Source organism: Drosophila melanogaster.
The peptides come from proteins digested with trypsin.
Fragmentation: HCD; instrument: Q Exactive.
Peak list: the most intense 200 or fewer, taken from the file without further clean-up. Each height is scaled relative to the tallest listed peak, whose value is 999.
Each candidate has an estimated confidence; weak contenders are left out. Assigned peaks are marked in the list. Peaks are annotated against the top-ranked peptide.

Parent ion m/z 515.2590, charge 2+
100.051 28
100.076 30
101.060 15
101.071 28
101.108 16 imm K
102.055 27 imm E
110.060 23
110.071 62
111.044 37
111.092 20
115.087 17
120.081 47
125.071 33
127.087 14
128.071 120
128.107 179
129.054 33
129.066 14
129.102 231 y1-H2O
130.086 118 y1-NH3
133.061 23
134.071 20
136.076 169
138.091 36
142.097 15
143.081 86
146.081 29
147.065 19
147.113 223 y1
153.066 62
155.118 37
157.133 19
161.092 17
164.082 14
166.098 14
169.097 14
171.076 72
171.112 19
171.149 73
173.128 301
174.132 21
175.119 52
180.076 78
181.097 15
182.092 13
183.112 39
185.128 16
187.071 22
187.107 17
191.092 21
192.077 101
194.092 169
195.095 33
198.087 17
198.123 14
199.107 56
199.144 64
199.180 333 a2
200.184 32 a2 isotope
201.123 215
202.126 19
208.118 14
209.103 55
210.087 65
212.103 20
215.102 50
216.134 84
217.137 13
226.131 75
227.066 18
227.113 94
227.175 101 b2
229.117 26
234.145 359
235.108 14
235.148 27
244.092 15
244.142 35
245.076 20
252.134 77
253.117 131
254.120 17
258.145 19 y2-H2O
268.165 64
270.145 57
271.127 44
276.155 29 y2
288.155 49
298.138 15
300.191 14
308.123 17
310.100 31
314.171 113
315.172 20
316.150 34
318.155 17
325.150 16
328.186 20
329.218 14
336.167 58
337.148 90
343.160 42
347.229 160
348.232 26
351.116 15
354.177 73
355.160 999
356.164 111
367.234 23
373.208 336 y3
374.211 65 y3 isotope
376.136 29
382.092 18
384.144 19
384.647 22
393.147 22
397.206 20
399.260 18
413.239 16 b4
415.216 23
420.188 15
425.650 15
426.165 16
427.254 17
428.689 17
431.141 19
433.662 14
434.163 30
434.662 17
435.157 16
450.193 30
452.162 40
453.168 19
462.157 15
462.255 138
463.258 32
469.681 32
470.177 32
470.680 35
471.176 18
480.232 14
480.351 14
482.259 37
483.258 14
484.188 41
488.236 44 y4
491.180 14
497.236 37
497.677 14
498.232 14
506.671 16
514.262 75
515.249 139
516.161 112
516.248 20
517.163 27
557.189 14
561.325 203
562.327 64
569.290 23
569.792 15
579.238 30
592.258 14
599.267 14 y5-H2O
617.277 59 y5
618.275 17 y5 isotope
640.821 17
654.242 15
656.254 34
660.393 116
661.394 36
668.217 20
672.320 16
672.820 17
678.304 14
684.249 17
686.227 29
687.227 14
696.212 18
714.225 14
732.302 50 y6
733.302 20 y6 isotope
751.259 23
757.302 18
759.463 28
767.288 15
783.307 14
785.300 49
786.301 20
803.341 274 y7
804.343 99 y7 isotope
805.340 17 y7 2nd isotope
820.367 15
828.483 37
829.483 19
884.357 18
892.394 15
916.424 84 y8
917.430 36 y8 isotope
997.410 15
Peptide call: ILADEDPEK - 99%
Molecular formula: C44H72N10O18
Calculated monoisotopic mass: 1028.5026 Da
Matched intensity: 21%
Stretches of unproven order: none